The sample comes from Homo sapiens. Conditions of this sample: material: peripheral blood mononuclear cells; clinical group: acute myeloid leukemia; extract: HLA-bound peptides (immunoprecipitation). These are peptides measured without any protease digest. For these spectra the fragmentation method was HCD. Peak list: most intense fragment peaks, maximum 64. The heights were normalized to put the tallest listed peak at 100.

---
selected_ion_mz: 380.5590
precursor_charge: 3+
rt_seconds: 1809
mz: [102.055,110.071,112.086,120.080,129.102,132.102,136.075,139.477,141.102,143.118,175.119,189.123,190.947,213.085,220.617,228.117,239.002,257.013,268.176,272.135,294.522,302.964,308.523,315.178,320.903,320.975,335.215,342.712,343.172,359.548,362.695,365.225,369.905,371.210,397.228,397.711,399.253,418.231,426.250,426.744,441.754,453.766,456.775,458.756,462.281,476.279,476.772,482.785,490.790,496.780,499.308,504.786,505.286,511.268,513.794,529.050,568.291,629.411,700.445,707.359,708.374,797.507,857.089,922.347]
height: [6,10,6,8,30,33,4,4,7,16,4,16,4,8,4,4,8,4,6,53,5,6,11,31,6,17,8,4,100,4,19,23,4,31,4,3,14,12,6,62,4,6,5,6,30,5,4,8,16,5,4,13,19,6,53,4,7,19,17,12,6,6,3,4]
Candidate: RDAPAGRKVGL (0.99)
Mods: none
Precursor mass error: -1.7 ppm
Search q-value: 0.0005
From protein: Large ribosomal subunit protein uL2 (RPL8, P62917)
Protein positions: 227-237
Species: Homo sapiens
Order taken from the database: R1-D2
Fragment assignments: 112.086: immonium R-NH3; 132.102: y1; 189.123: y2; 220.617: b4^2+; 272.135: b2; 315.178: a3; 343.172: b3; 362.695: b7^2+; 399.253: y8^2+; 418.231: b8-NH3^2+; 426.250: y9-NH3^2+; 426.744: b8^2+; 476.279: b9^2+; 504.786: b10^2+; 511.268: b5; 568.291: b6; 629.411: y6; 700.445: y7; 707.359: b7-NH3; 797.507: y8